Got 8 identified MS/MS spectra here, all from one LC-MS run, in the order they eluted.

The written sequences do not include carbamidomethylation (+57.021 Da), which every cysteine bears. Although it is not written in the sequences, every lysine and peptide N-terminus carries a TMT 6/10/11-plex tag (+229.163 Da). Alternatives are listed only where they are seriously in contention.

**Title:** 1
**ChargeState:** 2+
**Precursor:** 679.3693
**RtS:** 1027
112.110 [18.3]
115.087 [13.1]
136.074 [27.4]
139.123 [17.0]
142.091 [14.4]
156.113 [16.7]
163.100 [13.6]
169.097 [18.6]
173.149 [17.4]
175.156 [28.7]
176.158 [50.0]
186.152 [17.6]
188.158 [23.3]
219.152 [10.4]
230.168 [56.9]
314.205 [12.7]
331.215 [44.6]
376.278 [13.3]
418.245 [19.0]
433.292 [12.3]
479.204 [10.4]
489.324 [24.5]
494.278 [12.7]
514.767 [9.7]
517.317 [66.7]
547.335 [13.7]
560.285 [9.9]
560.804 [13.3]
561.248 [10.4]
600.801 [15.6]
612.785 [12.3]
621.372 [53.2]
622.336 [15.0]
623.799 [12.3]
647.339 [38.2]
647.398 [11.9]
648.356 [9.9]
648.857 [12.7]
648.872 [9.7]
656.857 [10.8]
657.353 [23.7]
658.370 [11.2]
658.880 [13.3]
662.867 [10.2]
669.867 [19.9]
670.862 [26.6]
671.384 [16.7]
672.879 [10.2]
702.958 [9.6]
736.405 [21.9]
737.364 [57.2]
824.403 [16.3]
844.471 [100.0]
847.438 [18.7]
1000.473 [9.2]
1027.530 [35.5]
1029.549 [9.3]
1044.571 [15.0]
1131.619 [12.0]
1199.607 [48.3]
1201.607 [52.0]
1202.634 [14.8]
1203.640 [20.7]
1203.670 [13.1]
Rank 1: TYQDSTGK
Estimated probability: 0.99
Identified fragments:
136.074 imm(Y)
230.168 whole tag
331.215 b1+
376.278 y1+
433.292 y2+
494.278 b2+
517.317 y3-NH3+
621.372 y4+
622.336 b3+
670.862 precursor-NH3++
736.405 y5+
737.364 b4+
824.403 b5+
847.438 y6-NH3+
1027.530 y7+

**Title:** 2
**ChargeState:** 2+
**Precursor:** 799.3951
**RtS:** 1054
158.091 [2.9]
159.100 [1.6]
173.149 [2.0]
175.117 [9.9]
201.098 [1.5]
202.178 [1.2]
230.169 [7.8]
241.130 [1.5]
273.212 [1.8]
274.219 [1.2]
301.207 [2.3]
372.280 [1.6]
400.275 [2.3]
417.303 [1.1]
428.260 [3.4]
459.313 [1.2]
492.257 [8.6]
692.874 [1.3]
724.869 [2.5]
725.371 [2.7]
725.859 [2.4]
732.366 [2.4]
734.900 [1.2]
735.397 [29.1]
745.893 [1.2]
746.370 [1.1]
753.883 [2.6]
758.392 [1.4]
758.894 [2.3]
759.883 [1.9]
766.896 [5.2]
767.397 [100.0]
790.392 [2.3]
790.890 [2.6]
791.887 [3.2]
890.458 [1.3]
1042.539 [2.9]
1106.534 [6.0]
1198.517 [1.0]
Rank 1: AVSM(ox)QQTDGLM(ox)R
Estimated probability: 0.90
Identified fragments:
158.091 y1-NH3+
175.117 y1+
230.169 whole tag
273.212 a1+
301.207 b1+
372.280 a2+
400.275 b2+
428.260 y4-CH4SO+
459.313 a3+
492.257 y4+
767.397 precursor-CH4SO++
790.392 precursor-H2O++
790.890 precursor-NH3++
890.458 b6+
1042.539 b8-CH4SO+
1106.534 b8+
1198.517 y10+

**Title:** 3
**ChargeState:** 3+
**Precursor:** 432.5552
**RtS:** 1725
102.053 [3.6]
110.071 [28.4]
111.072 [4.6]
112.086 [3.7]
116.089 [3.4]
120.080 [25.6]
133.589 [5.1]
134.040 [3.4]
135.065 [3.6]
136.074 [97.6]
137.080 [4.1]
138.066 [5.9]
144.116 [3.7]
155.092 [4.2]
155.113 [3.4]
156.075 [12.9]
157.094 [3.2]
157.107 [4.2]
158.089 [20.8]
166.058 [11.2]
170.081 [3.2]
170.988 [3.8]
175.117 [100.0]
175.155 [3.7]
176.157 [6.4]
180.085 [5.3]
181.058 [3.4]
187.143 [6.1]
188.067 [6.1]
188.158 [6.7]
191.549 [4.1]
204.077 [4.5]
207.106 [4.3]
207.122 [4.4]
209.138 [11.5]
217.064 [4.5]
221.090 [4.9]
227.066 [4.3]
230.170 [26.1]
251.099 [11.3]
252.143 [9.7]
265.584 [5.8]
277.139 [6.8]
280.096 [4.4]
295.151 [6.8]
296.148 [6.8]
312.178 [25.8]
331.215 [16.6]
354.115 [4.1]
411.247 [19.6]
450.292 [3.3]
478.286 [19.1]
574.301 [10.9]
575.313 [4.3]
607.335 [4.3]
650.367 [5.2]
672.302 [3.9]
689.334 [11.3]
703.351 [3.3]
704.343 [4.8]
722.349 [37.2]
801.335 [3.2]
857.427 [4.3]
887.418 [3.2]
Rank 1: TFEDYVHR
Estimated probability: 0.99
Identified fragments:
110.071 imm(H)
111.072 imm(H) 13C
112.086 imm(R-NH3)
120.080 imm(F)
136.074 imm(Y)
157.107 y1-H2O+
175.117 y1+
230.170 whole tag
295.151 y2-NH3+
312.178 y2+
331.215 b1+
411.247 y3+
450.292 a2+
478.286 b2+
574.301 y4+
607.335 b3+
672.302 y5-NH3+
689.334 y5+
704.343 b4-H2O+
722.349 b4+

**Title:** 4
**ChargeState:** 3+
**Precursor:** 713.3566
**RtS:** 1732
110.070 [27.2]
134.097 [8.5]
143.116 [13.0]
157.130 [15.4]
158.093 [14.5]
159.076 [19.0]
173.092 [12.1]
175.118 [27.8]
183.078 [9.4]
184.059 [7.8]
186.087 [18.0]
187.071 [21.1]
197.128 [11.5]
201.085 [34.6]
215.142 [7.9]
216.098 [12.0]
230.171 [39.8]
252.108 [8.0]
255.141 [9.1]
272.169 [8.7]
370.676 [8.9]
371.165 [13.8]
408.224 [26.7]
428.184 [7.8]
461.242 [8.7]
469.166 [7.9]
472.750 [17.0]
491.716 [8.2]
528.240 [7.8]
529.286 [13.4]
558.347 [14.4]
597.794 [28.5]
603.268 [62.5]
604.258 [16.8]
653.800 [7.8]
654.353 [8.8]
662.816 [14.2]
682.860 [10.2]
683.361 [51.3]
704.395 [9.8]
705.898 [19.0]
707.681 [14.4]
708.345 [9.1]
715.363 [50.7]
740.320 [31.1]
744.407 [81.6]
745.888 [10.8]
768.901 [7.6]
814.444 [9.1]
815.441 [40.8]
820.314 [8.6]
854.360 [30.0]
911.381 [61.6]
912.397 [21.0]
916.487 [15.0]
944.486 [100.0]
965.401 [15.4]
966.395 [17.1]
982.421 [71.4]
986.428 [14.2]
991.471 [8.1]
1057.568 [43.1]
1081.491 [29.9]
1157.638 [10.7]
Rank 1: LSQADAELVAGNHGCNPR
Estimated probability: 0.99
Identified fragments:
110.070 imm(H)
158.093 y1-NH3+
159.076 internal AD-CO
173.092 internal AE-CO
175.118 y1+
187.071 internal AD
201.085 internal AE
216.098 internal SQ
230.171 whole tag
252.108 internal NH
255.141 y2-NH3+
272.169 y2+
491.716 y9++
558.347 b3+
597.794 y11++
603.268 y5+
653.800 y12-NH3++
707.681 precursor-NH3+++
740.320 y6+
744.407 b5+
815.441 b6+
854.360 y7+
911.381 y8+
916.487 a7+
944.486 b7+
965.401 y9-NH3+
982.421 y9+
1057.568 b8+
1081.491 y10+

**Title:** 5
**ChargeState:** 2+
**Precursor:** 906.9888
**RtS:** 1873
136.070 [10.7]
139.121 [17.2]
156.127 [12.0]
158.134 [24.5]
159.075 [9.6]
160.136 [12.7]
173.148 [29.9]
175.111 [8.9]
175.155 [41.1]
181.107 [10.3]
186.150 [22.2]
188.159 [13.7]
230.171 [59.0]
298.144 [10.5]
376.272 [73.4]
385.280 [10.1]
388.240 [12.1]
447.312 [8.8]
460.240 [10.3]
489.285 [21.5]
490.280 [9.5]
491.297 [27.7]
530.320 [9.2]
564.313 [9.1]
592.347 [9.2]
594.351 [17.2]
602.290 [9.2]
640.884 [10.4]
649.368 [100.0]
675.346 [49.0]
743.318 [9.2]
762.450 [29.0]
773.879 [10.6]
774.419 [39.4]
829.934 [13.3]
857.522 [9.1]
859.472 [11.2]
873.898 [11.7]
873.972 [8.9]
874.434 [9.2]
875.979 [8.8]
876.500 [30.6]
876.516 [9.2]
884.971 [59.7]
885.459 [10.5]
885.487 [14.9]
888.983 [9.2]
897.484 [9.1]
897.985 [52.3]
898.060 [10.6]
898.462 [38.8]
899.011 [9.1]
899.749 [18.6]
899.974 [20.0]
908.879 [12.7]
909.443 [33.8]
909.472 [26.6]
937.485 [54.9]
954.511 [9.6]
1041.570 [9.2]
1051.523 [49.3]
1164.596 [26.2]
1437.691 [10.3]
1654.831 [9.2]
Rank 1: GTTGEVYNIGTDK
Estimated probability: 0.99
Identified fragments:
159.075 internal TG
230.171 whole tag
376.272 y1+
388.240 b2+
489.285 b3+
491.297 y2+
592.347 y3+
649.368 y4+
675.346 b5+
762.450 y5+
774.419 b6+
859.472 y6-NH3+
876.500 y6+
897.985 precursor-H2O++
898.462 precursor-NH3++
937.485 b7+
1051.523 b8+
1164.596 b9+
1437.691 b12+

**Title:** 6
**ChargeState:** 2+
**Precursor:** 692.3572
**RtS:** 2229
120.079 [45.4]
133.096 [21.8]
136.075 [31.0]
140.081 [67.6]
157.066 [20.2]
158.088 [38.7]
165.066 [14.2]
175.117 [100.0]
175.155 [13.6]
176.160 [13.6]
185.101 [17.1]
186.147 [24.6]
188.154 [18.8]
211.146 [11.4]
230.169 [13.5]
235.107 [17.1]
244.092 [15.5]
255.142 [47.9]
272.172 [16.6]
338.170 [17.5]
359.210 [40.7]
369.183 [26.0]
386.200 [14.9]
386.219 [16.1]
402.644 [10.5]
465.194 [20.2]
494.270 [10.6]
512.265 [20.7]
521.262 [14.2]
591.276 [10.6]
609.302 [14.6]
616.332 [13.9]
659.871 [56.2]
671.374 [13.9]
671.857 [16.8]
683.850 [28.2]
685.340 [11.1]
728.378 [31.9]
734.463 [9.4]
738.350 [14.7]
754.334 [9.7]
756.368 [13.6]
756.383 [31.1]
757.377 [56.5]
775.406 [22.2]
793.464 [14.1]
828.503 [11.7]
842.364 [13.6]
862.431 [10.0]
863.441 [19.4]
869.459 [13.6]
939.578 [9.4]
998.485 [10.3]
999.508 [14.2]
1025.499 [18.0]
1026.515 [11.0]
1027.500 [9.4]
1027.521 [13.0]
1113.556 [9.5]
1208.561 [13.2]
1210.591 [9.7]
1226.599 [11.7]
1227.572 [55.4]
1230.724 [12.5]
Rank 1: EYSFLENPR
Estimated probability: 0.99
Identified fragments:
120.079 imm(F)
136.075 imm(Y)
175.117 y1+
230.169 whole tag
255.142 y2-NH3+
272.172 y2+
359.210 b1+
369.183 y3-NH3+
386.219 y3+
494.270 a2+
609.302 b3+
683.850 precursor-NH3++
728.378 a4+
738.350 b4-H2O+
756.383 b4+
775.406 y6+
862.431 y7+
869.459 b5+
998.485 b6+
1025.499 y8+

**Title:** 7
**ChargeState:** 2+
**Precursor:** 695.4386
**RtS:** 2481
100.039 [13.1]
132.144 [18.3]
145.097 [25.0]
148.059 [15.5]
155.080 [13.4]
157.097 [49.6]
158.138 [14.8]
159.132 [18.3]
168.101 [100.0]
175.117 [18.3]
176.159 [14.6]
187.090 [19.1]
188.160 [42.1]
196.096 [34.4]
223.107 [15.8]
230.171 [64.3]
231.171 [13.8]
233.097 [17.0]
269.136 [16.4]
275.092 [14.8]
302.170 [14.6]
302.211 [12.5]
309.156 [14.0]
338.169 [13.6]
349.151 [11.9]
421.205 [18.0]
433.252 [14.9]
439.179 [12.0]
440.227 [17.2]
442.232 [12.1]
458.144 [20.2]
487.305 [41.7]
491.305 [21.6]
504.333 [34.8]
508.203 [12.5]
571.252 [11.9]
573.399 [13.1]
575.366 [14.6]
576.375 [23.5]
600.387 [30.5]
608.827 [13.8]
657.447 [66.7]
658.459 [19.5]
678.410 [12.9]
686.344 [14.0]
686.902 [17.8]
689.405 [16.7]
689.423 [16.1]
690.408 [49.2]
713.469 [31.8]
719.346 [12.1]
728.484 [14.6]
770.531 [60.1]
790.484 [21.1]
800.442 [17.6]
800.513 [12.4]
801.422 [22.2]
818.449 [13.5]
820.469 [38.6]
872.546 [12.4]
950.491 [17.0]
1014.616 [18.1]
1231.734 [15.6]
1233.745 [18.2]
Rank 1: AVSLLSVDK
Estimated probability: 0.90
Identified fragments:
230.171 whole tag
487.305 b3+
491.305 y2+
600.387 b4+
713.469 b5+
790.484 y5+
800.513 b6+
1014.616 b8+

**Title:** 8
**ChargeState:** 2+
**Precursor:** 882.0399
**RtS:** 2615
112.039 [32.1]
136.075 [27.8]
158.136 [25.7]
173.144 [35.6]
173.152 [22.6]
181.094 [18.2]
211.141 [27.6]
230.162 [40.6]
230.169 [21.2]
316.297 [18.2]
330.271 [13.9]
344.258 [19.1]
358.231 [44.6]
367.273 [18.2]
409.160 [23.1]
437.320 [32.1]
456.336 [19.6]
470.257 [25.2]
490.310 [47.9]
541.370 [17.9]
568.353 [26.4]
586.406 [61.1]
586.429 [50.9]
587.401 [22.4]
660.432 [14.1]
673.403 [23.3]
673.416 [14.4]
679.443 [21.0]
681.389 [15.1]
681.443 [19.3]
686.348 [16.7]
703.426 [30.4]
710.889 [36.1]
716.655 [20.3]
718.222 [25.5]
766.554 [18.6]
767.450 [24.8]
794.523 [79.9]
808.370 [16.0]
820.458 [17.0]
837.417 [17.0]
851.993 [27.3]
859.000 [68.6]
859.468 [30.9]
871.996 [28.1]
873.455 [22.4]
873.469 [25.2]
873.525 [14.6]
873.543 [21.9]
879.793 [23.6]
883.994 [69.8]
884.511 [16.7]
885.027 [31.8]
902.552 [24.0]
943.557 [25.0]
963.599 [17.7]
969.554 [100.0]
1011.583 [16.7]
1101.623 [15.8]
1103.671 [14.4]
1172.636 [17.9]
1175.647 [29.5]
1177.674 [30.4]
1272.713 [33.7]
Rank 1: QPLLLPNGDPIK
Estimated probability: 0.90
Identified fragments:
230.169 whole tag
358.231 b1+
568.353 b3+
586.406 y3+
681.443 b4+
703.426 y11++
794.523 b5+
873.525 precursor-NH3++
969.554 y7+
1177.674 b9+

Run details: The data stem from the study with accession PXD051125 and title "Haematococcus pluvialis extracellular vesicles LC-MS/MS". The study profiles the proteins of extracellular vesicles isolated from the culture medium of the microalga Haematococcus pluvialis at three growth stages (green vegetative motile, green nonmotile, red nonmotile cyst), grown under high light and sodium acetate stress. Two biological replicates per stage were TMT-labelled, pooled, and fractionated by HPLC before LC-MS/MS. Recorded for this sample: organism: Haematococcus pluvialis; material: extracellular vesicles from culture medium; treatment: high light (350 µmol/m2/s) and sodium acetate (45 mM) stress; extract: exosome protein extraction kit, tryptic peptides; method: TMT labelling, HPLC fractionation, LC-MS/MS. The peptides come from proteins digested with trypsin.